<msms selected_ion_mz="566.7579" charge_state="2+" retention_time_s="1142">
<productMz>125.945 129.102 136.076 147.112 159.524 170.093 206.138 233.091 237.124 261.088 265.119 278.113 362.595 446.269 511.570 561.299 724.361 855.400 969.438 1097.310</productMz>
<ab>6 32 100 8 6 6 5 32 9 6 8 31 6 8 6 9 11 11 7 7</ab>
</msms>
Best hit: YNMYDGNKK
Match probability: 99%
Elemental formula: C49H73N13O16S
Calculated monoisotopic mass: 1131.5019 Da
Precursor mass error: -0.6 ppm
Share of listed intensity explained: 71%
Cleavages seen: 6 of 8
Species: Plasmodium falciparum
Annotated peaks: y1 = 147.112, y4 = 446.269, y5 = 561.299, y6 = 724.361, y7 = 855.400, y8 = 969.438, b2 = 278.113, y1-H2O = 129.102, b2-NH3 = 261.088, immonium Y = 136.076

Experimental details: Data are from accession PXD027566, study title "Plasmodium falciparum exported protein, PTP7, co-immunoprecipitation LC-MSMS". Organism: Plasmodium falciparum 3D7. Conditions of this sample: material: infected red blood cells, mid-trophozoite stage; genotype: PTP7-GFP endogenous tag; treatment: GFP-Trap pull-down of PTP7-GFP; time: mid-trophozoite stage; medium: RPMI 1640 with human serum and AlbuMAX II, human red blood cells; extract: co-immunoprecipitation eluate (GFP-Trap). Proteins were proteolysed with trypsin. The data come from Q Exactive HF.